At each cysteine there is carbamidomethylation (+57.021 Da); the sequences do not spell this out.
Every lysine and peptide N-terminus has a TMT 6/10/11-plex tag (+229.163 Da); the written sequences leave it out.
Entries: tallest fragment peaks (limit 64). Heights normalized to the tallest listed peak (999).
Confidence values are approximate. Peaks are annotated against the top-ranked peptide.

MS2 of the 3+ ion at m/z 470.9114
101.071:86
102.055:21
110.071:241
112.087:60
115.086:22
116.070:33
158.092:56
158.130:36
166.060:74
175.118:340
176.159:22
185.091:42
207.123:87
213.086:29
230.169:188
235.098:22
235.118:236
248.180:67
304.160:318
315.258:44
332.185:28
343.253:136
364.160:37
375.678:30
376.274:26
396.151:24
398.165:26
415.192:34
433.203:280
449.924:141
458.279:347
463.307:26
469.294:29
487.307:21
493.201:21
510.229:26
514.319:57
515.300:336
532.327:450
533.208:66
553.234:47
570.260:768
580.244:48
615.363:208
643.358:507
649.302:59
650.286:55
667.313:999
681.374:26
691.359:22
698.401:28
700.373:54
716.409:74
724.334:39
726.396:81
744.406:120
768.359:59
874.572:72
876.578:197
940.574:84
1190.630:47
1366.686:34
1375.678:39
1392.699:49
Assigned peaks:
667.313,y5
570.260,y4
643.358,b4
458.279,b2
175.118,y1
515.300,b3
304.160,y2
433.203,y3
110.071,imm. H
235.118,internal PH
615.363,a4
230.169,tag ion
343.253,b1
744.406,b5
207.123,internal PH-CO
101.071,imm. Q
726.396,b5-H2O
716.409,a5
112.087,imm. R-NH3
649.302,y5-H2O
768.359,y6
158.092,y1-NH3
650.286,y5-NH3
553.234,y4-NH3
315.258,a1
364.160,internal PHE
415.192,y3-H2O
375.678,y6-H2O++
396.151,internal HEE
493.201,internal PHEE
102.055,imm. E
487.307,a3
Hits:
1) LDGQTPHEER (prob. 0.99)
Molecular formula: C56[13C]4H96N17[15N]O21
Monoisotopic mass: 1409.7102 Da
Precursor error: +1.5 ppm
Share of listed intensity explained: 75%
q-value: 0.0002
From protein: Uncharacterized protein (NEMVEDRAFT_v1g226879, A7S667)
Protein positions: 493-502
Taxon: Nematostella vectensis
Precursor neutral mass: 1409.712 Da
Residues whose order the peaks leave open: none

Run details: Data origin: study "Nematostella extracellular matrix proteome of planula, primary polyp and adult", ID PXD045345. organism=Nematostella vectensis. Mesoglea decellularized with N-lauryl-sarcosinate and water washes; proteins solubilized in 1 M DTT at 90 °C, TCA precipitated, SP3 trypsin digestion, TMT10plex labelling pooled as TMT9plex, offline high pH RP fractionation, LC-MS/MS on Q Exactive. Enzyme: trypsin. Acquisition instrument: Q Exactive.